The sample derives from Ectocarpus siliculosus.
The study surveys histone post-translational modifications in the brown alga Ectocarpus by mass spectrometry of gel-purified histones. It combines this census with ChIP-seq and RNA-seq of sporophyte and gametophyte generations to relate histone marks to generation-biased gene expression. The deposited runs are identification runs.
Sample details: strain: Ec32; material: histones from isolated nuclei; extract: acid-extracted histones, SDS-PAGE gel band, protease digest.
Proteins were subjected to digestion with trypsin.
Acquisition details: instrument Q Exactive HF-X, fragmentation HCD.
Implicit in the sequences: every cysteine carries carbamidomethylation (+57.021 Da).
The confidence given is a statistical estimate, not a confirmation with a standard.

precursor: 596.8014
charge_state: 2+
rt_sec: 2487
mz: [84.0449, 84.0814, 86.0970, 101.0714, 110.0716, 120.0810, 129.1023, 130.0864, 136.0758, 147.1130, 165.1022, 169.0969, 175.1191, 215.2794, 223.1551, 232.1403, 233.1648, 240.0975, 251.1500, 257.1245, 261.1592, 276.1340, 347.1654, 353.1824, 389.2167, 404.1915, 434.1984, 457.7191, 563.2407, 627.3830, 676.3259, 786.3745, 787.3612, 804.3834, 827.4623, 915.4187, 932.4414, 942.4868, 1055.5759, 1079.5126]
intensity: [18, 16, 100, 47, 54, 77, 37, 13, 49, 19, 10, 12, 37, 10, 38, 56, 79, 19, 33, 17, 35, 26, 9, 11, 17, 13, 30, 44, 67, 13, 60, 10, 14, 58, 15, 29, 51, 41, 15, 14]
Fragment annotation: 175.1191: y1 | 232.1403: y2 | 347.1654: y3 | 434.1984: y4 | 563.2407: y5 | 676.3259: y6 | 804.3834: y7 | 932.4414: y8 | 1079.5126: y9 | 261.1592: b2 | 389.2167: b3 | 786.3745: y7-H2O | 787.3612: y7-NH3 | 915.4187: y8-NH3 | 457.7191: y8-H2O^2 | 233.1648: a2 | 257.1245: internal QQ | 276.1340: internal FQ | 404.1915: internal FQQ | 84.0449: E-H2O immonium | 86.0970: L/I immonium | 101.0714: Q immonium | 120.0810: F immonium
Best candidate: IFQQIESDGR
Posterior probability: 99%
Alternative assignments: none in contention
Modifications: none
Chemical formula: C51H81N15O18
Monoisotopic mass: 1191.5884 Da
Explained intensity: 69%
Bonds covered: 9 of 9
Protein match: Plastid lipid associated protein (Esi_0116_0066, D8LDC7)
Location: 227-236
Order taken from the database: none